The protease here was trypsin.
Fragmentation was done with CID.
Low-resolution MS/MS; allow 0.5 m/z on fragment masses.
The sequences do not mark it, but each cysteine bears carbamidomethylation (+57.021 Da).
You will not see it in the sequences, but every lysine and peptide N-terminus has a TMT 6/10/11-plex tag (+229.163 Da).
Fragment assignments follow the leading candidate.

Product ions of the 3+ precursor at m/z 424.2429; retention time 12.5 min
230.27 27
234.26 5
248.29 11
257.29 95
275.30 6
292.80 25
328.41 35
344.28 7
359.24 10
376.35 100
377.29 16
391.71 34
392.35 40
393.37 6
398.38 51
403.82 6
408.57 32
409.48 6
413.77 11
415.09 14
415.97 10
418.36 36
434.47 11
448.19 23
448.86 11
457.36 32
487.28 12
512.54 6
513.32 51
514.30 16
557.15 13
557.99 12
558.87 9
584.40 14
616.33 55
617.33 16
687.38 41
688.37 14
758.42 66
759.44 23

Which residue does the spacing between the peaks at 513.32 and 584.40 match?
Difference 71.08, in line with alanine (A) (residue mass 71.04).

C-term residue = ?
Residue: lysine (K).

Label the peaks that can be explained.
376.35: y1 +K, 513.32: y2 +H, 257.29: y2++, 584.40: y3 +A, 292.80: y3++, 328.41: y4++ +A, 359.24: b1 +E, 487.28: b2 +Q, 616.33: b3 +E, 687.38: b4 +A, 344.28: b4++, 758.42: b5 +A, 418.36: p-H2O+++, 377.29: y1 13C, 514.30: y2 13C, 617.33: b3 13C, 688.37: b4 13C, 759.44: b5 13C

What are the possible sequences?
EQEAAHK
Confidence in the match: firm

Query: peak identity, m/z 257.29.
m/z: 257.29 | Ion: y2++ | Description: the last 2 residues (HK), charge 2+

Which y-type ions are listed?
y1, y2, y3 and y4.

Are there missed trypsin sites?
None.